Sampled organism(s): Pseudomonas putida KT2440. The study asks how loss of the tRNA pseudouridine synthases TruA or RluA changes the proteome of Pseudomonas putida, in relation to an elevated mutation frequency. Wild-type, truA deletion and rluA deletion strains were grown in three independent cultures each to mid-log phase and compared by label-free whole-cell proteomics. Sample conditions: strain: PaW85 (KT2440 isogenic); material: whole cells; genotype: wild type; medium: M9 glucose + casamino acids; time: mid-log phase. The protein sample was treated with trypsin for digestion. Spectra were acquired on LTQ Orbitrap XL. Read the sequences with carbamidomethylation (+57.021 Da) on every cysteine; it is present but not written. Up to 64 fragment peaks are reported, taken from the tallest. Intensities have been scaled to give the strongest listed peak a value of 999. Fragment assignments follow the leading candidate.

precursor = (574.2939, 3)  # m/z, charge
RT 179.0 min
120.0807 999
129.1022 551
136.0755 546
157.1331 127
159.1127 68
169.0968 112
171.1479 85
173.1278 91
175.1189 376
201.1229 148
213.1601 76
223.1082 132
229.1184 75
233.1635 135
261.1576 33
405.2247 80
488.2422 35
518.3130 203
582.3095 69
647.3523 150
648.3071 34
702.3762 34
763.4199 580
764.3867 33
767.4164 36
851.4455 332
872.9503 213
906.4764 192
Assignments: 175.1189 (y1) | 405.2247 (y3) | 518.3130 (y4) | 647.3523 (y5) | 851.4455 (y7) | 201.1229 (b2) | 173.1278 (a2) | 229.1184 (int DL) | 120.0807 (imm(F))
ID: VTNAQQDLGFELMVR
Confidence in the match: very likely
Chemical formula: C74H121N21O24S; Precursor mass error: -0.9 ppm; Matched intensity: 44%; Bond coverage: 6 of 14; Protein match: Transcriptional regulator, LacI family (PP_3415, Q88HE5); Precursor neutral mass: 1719.860 Da